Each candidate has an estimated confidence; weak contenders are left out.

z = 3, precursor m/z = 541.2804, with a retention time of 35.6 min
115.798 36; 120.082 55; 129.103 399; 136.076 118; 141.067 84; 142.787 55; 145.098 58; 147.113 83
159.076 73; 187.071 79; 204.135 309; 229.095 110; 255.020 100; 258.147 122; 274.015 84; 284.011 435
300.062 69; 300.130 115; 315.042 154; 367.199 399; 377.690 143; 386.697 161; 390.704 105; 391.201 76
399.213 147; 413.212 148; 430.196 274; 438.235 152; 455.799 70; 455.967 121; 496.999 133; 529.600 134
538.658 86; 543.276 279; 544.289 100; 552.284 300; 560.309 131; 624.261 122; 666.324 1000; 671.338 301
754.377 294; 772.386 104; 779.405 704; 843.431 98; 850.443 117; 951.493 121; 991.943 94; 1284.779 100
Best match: GEKDIQTALNNAYGK - 99%
Modified residues: none
Chemical formula: C69H112N20O25
Monoisotopic mass: 1620.8107 Da
Matched intensity: 70%
Backbone bonds with an ion: 12 of 14
Peak labels: 147.113 [y1] | 204.135 [y2] | 367.199 [y3] | 438.235 [y4] | 552.284 [y5] | 666.324 [y6] | 779.405 [y7] | 850.443 [y8] | 951.493 [y9] | 187.071 [b2] | 430.196 [b4] | 543.276 [b5] | 671.338 [b6] | 772.386 [b7] | 386.697 [b7(2+)] | 843.431 [b8] | 129.103 [y1-H2O] | 754.377 [b7-H2O] | 377.690 [b7-H2O(2+)] | 413.212 [b8-H2O(2+)] | 159.076 [a2] | 229.095 [NN internal] | 258.147 [EK internal] | 300.130 [NNA internal] | 136.076 [imm. Y]

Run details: Sample: Homo sapiens. Fragmentation was carried out by HCD.